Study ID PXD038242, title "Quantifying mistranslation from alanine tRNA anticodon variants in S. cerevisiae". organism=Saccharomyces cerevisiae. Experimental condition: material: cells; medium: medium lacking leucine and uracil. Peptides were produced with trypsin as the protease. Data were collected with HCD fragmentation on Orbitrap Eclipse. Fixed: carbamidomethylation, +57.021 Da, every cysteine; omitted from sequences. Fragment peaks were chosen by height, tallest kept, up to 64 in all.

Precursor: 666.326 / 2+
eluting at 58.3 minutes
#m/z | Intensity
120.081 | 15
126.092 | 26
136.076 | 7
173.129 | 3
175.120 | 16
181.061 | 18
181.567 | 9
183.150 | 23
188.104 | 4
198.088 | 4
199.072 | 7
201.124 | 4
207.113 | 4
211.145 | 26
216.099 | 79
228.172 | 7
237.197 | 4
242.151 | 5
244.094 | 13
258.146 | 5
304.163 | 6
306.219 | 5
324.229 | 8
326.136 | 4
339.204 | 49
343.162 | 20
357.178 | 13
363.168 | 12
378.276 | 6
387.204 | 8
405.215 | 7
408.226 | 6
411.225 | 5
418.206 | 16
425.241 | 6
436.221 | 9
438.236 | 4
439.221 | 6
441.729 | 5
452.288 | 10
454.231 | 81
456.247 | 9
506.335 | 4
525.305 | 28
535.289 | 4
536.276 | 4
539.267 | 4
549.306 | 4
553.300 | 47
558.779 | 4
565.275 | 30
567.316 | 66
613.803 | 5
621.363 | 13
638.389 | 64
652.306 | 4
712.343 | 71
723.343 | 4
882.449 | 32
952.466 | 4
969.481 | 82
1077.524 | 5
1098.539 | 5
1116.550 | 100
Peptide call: SQFSK[Acetyl]FFNER
Match confidence: 99%
Explained intensity: 48%; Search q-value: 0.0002; Source protein: Phosphoribosylformylglycinamidine synthase (ADE6, P38972); Location: 1169-1178; Precursor neutral mass: 1330.637 Da; Order not fixed by the main ion series: S1-Q2
Assigned peaks: 1116.550 [y8], 969.481 [y7], 216.099 [b2], 712.343 [y5], 882.449 [y6], 565.275 [y4], 126.092 [immonium K(ac)-NH3], 175.120 [y1], 418.206 [y3], 120.081 [immonium F], 244.094 [NE internal], 363.168 [b3], 387.204 [FSK[Acetyl]-H2O internal], 199.072 [b2-NH3], 405.215 [FSK[Acetyl] internal], 304.163 [y2], 258.146 [SK[Acetyl] internal], 441.729 [y6++], 1098.539 [y8-H2O], 613.803 [y9-H2O++], 188.104 [a2], 558.779 [y8++], 198.088 [b2-H2O]